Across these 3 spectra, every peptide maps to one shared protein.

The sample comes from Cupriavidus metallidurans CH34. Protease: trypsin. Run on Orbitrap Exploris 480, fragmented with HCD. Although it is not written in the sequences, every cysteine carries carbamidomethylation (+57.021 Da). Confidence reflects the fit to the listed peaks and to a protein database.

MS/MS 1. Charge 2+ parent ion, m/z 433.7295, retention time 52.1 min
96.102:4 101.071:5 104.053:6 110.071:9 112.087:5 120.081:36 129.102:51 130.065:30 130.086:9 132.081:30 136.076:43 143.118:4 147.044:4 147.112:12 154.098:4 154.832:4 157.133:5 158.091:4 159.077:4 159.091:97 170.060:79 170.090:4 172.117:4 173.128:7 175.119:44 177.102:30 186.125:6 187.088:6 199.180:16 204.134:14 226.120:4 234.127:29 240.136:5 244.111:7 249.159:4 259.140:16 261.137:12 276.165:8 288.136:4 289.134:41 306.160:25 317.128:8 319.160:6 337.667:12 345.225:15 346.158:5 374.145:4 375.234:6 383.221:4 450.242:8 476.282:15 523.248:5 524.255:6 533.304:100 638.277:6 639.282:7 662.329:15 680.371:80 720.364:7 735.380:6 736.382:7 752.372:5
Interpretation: WFGTVTR (secure)
Fragment assignments: [(175.119, "y1"), (276.165, "y2"), (375.234, "y3"), (476.282, "y4"), (533.304, "y5"), (680.371, "y6"), (158.091, "y1-NH3"), (259.140, "y2-NH3"), (306.160, "a2"), (159.077, "GT internal"), (112.087, "Imm-R-NH3"), (120.081, "Imm-F"), (159.091, "Imm-W")]

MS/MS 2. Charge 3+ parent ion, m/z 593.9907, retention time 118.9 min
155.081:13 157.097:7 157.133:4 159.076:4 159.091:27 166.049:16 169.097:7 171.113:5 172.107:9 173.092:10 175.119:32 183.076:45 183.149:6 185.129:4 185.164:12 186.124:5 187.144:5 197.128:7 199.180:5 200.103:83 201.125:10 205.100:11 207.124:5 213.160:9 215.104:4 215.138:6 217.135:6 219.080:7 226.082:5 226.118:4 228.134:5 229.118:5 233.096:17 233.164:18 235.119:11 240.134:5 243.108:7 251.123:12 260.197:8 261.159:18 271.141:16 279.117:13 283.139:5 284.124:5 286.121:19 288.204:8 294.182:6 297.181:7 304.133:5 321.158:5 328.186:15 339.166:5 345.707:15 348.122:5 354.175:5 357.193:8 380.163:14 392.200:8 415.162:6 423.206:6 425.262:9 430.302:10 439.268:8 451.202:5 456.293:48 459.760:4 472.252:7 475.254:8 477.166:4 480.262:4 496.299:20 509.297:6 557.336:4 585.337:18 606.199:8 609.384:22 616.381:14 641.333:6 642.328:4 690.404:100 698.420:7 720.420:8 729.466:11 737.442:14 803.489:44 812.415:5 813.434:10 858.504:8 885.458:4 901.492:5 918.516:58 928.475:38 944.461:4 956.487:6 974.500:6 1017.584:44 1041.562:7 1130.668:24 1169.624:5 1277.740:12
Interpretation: AQATMFLVDLPHPAIR (secure)
Fragment assignments: [(175.119, "y1"), (288.204, "y2"), (456.293, "y4"), (297.181, "y5++"), (690.404, "y6"), (345.707, "y6++"), (803.489, "y7"), (918.516, "y8"), (459.760, "y8++"), (1017.584, "y9"), (509.297, "y9++"), (1130.668, "y10"), (1277.740, "y11"), (200.103, "b2"), (271.141, "b3"), (439.268, "y4-NH3"), (901.492, "y8-NH3"), (183.076, "b2-NH3"), (354.175, "b4-H2O"), (172.107, "a2"), (155.081, "AT-H2O internal"), (157.133, "AI-CO internal"), (169.097, "PA internal"), (173.092, "AT internal"), (185.129, "AI internal"), (185.164, "LV-CO internal"), (201.125, "DL-CO internal"), (205.100, "TM-CO internal"), (207.124, "PH-CO internal"), (213.160, "LV internal"), (215.104, "VD internal"), (229.118, "DL internal"), (233.096, "TM internal"), (233.164, "FL-CO internal"), (235.119, "PH internal"), (251.123, "MF-CO internal"), (261.159, "FL internal"), (279.117, "MF internal"), (286.121, "ATM-H2O internal"), (304.133, "ATM internal"), (328.186, "LVD internal"), (380.163, "TMF internal"), (392.200, "MFL internal"), (451.202, "ATMF internal"), (475.254, "FLVD internal")]
Probable co-eluting peptide: RLDSLLDDLQIAHLR (3+, m/z 593.34): y3 425.262, b4 472.252, y4 496.299, b5 585.337, y5 609.384, b6 698.420, y6 737.442, b8 928.475, b9 1041.562, b10 1169.624

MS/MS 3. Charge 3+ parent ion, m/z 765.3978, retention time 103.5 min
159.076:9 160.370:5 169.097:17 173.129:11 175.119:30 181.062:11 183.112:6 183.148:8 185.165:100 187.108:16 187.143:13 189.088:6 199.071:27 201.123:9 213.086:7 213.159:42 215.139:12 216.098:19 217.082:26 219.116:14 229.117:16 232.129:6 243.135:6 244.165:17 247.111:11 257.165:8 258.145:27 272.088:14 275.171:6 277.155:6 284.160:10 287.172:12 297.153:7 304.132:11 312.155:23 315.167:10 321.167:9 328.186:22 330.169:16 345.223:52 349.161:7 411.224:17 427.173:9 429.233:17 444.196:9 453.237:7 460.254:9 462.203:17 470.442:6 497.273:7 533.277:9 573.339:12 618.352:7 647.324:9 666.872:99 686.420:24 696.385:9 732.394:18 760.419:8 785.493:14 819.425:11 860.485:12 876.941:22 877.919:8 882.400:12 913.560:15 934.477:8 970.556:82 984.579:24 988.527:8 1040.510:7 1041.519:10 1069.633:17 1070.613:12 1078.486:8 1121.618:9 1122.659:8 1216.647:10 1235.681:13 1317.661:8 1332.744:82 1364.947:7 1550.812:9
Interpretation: VIDTIDSSMPGGHAQVLIDGLR (secure)
Fragment assignments: [(175.119, "y1"), (345.223, "y3"), (460.254, "y4"), (573.339, "y5"), (287.172, "y5++"), (686.420, "y6"), (785.493, "y7"), (913.560, "y8"), (984.579, "y9"), (1235.681, "y12"), (618.352, "y12++"), (1332.744, "y13"), (666.872, "y13++"), (732.394, "y14++"), (1550.812, "y15"), (819.425, "y16++"), (876.941, "y17++"), (1041.519, "y20++"), (213.159, "b2"), (328.186, "b3"), (429.233, "b4"), (411.224, "b4-H2O"), (185.165, "a2"), (187.143, "TI-CO internal"), (189.088, "DT-CO internal"), (199.071, "DT-H2O internal"), (201.123, "ID-CO internal"), (215.139, "TI internal"), (217.082, "DT internal"), (229.117, "ID internal"), (312.155, "IDT-H2O internal"), (330.169, "IDT internal"), (349.161, "PGGH internal")]
Probable co-eluting peptide: SAGVM[+15.9949]VPDVATLVQK (2+, m/z 765.91): b2 159.076, b3 216.098, y2 275.171, b4 315.167, b5 462.203, y9 970.556, y10 1069.633

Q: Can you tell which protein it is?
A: Acyl-CoA dehydrogenase-like protein (Rmet_4613, Q1LEF1).

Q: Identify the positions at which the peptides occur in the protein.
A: AQATMFLVDLPHPAIR (187-202), VIDTIDSSMPGGHAQVLIDGLR (206-227), WFGTVTR (259-265).

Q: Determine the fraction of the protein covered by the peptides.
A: Together they cover 45 out of 397 residues (11%).